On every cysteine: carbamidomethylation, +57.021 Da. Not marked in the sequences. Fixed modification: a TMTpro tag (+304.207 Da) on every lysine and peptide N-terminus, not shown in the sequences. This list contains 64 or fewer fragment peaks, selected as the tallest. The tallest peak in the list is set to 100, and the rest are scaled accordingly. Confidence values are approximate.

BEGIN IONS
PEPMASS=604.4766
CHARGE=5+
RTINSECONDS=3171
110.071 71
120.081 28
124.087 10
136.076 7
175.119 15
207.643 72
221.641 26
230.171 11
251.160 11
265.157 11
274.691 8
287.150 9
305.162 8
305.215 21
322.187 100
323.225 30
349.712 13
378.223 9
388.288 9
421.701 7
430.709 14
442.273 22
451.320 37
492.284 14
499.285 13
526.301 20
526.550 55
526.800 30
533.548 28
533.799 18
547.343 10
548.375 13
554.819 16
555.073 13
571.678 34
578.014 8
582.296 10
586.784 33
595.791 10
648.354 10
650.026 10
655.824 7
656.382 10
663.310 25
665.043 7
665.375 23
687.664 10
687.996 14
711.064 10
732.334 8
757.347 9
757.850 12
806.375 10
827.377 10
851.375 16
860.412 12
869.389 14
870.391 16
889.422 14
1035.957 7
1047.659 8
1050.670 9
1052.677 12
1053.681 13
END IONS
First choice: HSSEDFRFPPEDFRHS[Phospho]PEDFR - very high
Mods: phosphorylation on S16
Molecular formula: C125[13C]7H186N35[15N]2O43P
Calculated monoisotopic mass: 3017.3418 Da
Error: +1.6 ppm
Intensity explained: 39%
Cleavages seen: 8 of 20
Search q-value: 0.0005
Organism: Homo sapiens
Order taken from the database: S3-D5, F6-R7, P9-S16, P17-D19
Matched peaks: {"y1+": 175.12, "y2+": 322.19, "y5+": 663.31, "b1+": 442.27, "b1++": 221.64, "b2++": 265.16, "b5+": 860.41, "b5++": 430.71, "b7++": 582.30, "b8++": 655.82, "y2-NH3+": 305.16, "y6-H3PO4+": 732.33, "y7-H3PO4+": 869.39, "y9-H3PO4++": 586.78, "y12-H3PO4++": 757.35, "b5-H2O++": 421.70, "H immonium": 110.07, "F immonium": 120.08, "whole tag": 305.22, "y12-H3PO4++ isotope": 757.85}

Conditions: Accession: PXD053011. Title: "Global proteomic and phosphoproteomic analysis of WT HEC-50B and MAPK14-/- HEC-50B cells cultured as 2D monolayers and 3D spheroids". Sample source (organism): Homo sapiens. The sample: strain: HEC-50B; material: cells; time: 12 days culture; extract: phosphopeptides (Fe-NTA enrichment); mixed conditions: wild type and MAPK14 knockout, 2D monolayer and 3D spheroid; fraction: 2. The proteins were cleaved with trypsin. Peptides were fragmented with HCD and the spectra were recorded on Orbitrap Exploris 480.